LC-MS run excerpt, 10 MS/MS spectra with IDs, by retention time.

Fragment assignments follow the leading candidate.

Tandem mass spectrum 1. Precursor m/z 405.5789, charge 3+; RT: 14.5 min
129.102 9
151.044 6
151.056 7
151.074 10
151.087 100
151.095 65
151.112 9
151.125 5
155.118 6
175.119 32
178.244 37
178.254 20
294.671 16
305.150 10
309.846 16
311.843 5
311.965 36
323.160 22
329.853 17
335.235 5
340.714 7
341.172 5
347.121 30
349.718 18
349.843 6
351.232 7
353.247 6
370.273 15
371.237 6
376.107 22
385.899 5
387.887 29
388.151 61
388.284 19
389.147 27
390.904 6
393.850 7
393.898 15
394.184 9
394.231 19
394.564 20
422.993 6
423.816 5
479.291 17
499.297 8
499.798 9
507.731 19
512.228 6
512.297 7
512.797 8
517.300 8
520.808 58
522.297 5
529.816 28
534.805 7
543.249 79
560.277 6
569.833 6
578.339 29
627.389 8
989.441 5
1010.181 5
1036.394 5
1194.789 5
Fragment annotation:
- 175.119: y(1) +R
- 517.300: y(3) +WR
- 294.671: y(4)^2 +A
- 479.291: y(7)^2 +IQK
- 529.816: y(8)^2 +T
- 371.237: b(3) +RTI
- 499.297: b(4) +Q
- 627.389: b(5) +K
- 349.718: b(6)^2 +A
- 520.808: b(8)^2 +WR
- 340.714: b(6)-H2O^2
- 512.297: b(8)-NH3^2
- 512.797: b(8)-NH3^2 isotope
Interpretation: RTIQKAWRR [confident]
Explained intensity: 20% | Precursor neutral mass: 1213.715 Da | Order taken from the database: W7-R8

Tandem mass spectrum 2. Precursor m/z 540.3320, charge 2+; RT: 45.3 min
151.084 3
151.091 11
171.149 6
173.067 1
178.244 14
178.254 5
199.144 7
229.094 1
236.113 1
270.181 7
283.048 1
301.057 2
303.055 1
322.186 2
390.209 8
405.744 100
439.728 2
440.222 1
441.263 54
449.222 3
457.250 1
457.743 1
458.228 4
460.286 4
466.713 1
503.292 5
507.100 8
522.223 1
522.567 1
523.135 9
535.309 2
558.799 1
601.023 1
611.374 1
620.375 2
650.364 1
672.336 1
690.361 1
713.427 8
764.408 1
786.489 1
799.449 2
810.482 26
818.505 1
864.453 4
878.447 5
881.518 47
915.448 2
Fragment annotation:
- 460.286: y(4)
- 713.427: y(7) +PGV
- 810.482: y(8) +P
- 405.744: y(8)^2
- 881.518: y(9) +A
- 441.263: y(9)^2
- 199.144: b(2) +VV
- 270.181: b(3) +A
- 620.375: b(7)
- 818.505: b(9) +VV
- 503.292: b(6)-H2O
- 171.149: a(2)
Interpretation: VVAPPGVVVSR [confident]
Explained intensity: 71% | Precursor neutral mass: 1078.649 Da | Order taken from the database: P5-V7, S10-R11

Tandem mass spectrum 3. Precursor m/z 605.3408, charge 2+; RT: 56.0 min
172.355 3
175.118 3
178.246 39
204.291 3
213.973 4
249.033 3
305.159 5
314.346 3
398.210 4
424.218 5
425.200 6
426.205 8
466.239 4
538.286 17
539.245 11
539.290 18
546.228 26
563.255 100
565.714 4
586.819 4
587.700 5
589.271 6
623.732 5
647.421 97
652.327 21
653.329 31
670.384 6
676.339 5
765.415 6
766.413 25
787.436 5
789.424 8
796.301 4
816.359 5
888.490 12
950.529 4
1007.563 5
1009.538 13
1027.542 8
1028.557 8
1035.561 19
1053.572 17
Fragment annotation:
- 175.118: y(1) +R
- 647.421: y(5)
- 1053.572: y(8) +YQD
- 563.255: b(4)
- 676.339: b(5) +I
- 789.424: b(6) +L
- 888.490: b(7) +V
- 1035.561: b(8) +F
- 305.159: y(2)-NH3
- 546.228: b(4)-NH3
- 1007.563: a(8)
Interpretation: RYQDILVFR [confident]
Explained intensity: 51% | Precursor neutral mass: 1208.667 Da | Order taken from the database: Y2-D4
Apparently also in the isolation window: EEALILDNKY [z=2] - y(3) 424.218, y(4) 539.245, y(5) 652.327, y(6) 765.415

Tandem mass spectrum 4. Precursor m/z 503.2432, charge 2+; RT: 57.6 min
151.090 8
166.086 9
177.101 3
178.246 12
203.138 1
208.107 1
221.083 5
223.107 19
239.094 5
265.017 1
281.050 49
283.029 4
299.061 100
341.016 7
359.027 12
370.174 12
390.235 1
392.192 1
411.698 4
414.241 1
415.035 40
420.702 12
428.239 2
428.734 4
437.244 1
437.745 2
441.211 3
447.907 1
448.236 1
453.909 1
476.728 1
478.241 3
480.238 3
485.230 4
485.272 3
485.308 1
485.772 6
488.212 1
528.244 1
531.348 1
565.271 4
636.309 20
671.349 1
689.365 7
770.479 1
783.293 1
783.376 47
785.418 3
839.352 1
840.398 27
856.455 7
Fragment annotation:
- 166.086: y(1) +F
- 223.107: y(2) +G
- 370.174: y(3) +F
- 441.211: y(4) +A
- 528.244: y(5) +S
- 478.241: b(4)
- 565.271: b(5) +S
- 636.309: b(6) +A
- 783.376: b(7) +F
- 392.192: b(7)^2
- 840.398: b(8) +G
- 420.702: b(8)^2
- 411.698: b(8)-H2O^2
Interpretation: RYSASAFGF [confident]
Explained intensity: 34% | Precursor neutral mass: 1004.472 Da | Order taken from the database: R1-A4

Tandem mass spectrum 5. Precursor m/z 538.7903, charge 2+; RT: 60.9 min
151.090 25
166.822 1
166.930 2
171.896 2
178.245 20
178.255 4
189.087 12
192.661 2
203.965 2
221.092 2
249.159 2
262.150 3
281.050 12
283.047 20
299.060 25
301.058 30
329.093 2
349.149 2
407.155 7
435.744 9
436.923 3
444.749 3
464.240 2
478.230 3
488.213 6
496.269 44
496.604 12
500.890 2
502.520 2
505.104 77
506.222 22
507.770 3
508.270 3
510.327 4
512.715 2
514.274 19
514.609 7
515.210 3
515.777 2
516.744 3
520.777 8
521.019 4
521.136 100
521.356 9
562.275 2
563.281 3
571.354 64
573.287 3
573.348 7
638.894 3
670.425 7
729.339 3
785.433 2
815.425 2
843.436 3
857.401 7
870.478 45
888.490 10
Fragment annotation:
- 262.150: y(2) +SR
- 571.354: y(5) +VPI
- 670.425: y(6) +V
- 407.155: b(3) +YEN
- 506.222: b(4) +V
- 815.425: b(7) +VPI
- 488.213: b(4)-H2O
- 478.230: a(4)
Interpretation: YENVVPISR [fairly confident]
Explained intensity: 17% | Precursor neutral mass: 1075.566 Da | Order taken from the database: Y1-N3, V5-I7, S8-R9

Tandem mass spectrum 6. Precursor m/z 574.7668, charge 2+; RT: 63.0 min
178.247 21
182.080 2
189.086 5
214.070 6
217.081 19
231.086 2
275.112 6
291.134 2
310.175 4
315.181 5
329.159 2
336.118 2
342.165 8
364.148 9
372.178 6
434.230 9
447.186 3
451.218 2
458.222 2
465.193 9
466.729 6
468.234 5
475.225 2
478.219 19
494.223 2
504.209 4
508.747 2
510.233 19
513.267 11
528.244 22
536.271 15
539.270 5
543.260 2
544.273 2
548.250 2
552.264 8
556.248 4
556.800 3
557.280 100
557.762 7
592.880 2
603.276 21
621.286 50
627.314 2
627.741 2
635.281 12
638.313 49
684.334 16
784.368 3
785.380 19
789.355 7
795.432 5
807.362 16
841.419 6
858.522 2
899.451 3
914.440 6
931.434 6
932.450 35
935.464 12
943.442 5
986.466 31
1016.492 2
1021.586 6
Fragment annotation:
- 528.244: y(5)
- 785.380: y(8) +VSA
- 932.450: y(9) +F
- 217.081: b(2) +ES
- 364.148: b(3) +F
- 621.286: b(6) +VSA
- 510.233: y(5)-H2O
- 914.440: y(9)-H2O
- 603.276: b(6)-H2O
- 807.362: b(8)-H2O
- 189.086: a(2)
Interpretation: ESFVSAGFASF [fairly confident]
Explained intensity: 32% | Precursor neutral mass: 1147.519 Da | Order taken from the database: E1-S2, V4-A6, G7-F11

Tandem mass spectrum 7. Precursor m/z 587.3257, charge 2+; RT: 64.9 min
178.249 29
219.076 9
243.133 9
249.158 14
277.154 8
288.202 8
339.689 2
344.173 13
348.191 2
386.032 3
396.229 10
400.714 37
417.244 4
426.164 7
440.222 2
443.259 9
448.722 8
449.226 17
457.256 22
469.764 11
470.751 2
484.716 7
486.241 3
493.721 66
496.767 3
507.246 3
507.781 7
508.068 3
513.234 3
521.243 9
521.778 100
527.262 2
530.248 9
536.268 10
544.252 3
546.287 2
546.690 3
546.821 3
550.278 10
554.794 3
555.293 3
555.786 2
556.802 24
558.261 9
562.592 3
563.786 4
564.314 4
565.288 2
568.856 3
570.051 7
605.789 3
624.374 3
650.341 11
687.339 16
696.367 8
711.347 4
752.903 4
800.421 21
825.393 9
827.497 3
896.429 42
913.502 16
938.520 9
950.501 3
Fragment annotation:
- 624.374: y(5)
- 550.278: b(4)
- 687.339: b(5) +H
- 344.173: b(5)^2
- 800.421: b(6) +L
- 400.714: b(6)^2
- 913.502: b(7) +L
- 457.256: b(7)^2
- 521.778: b(8)^2 +E
- 243.133: y(2)-H2O
Interpretation: RYMVHLLEL [confident]
Explained intensity: 36% | Precursor neutral mass: 1172.637 Da | Order taken from the database: R1-V4
Apparently also in the isolation window: LYANM[+15.9949]FERL [z=2] - b(2) 277.154, y(2) 288.202, b(3) 348.191, y(3) 417.244, y(4) 564.314, y(5) 711.347, y(6) 825.393, y(7) 896.429

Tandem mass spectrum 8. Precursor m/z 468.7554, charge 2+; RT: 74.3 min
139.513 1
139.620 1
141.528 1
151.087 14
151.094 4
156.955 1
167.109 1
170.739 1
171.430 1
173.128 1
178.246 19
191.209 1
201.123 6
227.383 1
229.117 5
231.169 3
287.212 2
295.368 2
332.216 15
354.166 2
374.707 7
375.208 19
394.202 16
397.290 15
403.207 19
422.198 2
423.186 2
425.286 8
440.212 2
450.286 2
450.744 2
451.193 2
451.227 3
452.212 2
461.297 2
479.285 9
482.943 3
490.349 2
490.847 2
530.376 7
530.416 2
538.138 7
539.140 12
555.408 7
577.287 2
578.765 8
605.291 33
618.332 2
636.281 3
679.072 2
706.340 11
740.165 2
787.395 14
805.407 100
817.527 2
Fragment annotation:
- 231.169: y(2) +VL
- 332.216: y(3) +T
- 354.166: b(3) +[-17.0265]-QEL
- 605.291: b(6) +PPG
- 706.340: b(7) +T
- 805.407: b(8) +V
- 787.395: b(8)-H2O
- 173.128: int(TV-CO)
- 201.123: int(TV)
Interpretation: [-17.0265]-QELPPGTVL [fairly confident] / SPTTAFTVL [doubtful]
The fragments do not clearly separate these candidates.
Explained intensity: 45% | Precursor neutral mass: 935.496 Da | Order taken from the database: Q1-L3, P4-G6

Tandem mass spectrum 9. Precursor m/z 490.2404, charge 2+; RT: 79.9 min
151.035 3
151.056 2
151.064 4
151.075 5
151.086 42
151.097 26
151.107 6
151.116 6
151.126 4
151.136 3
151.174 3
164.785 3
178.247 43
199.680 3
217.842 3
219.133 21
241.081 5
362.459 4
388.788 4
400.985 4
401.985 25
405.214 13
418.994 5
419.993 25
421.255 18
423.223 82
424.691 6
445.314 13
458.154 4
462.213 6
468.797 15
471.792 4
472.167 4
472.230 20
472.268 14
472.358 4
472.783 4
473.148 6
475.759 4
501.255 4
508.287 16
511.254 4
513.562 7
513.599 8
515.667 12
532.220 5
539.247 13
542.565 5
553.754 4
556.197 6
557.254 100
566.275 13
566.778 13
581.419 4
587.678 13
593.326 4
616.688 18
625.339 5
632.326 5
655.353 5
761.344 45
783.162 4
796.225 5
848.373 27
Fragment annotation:
- 219.133: y(2) +SL
- 423.223: y(4) +GF
- 593.326: y(6) +GL
- 557.254: b(6)
- 761.344: b(8) +GF
- 848.373: b(9) +S
- 405.214: y(4)-H2O
- 241.081: b(2)-H2O
- 539.247: b(6)-H2O
Interpretation: EEGAGLGFSL [fairly confident]
Explained intensity: 38% | Precursor neutral mass: 978.466 Da | Order taken from the database: E1-A4, G5-L6, G7-F8

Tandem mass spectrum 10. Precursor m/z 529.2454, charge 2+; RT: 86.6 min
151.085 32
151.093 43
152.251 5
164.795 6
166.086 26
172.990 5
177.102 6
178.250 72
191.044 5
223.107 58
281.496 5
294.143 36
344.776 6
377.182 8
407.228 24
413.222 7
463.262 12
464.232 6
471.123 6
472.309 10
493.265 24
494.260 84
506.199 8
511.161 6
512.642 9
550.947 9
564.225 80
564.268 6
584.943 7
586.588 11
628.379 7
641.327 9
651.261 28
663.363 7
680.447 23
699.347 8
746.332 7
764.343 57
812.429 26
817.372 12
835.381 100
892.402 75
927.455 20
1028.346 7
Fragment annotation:
- 166.086: y(1) +F
- 223.107: y(2) +G
- 294.143: y(3) +A
- 407.228: y(4) +L
- 494.260: y(5) +S
- 641.327: y(6) +F
- 564.225: b(5)
- 651.261: b(6) +S
- 764.343: b(7) +L
- 835.381: b(8) +A
- 892.402: b(9) +G
- 746.332: b(7)-H2O
- 817.372: b(8)-H2O
Interpretation: EEGTFSLAGF [confident]
Explained intensity: 59% | Precursor neutral mass: 1056.476 Da | Order taken from the database: E1-T4

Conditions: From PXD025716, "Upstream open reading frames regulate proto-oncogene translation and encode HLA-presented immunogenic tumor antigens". The sample under study is from Homo sapiens. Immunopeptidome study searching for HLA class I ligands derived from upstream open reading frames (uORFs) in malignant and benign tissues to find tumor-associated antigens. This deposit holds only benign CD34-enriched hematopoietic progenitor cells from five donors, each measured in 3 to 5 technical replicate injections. Sample details: material: CD34-enriched hematopoietic progenitor cells from mobilized blood; clinical group: benign (no hematological malignancy); extract: HLA class I peptides (W6/32 immunoaffinity); method: nano-LC-MS/MS, Orbitrap Fusion Lumos, CID, positive. Data were acquired on peptides that had not been treated with a protease. Fragmentation | CID.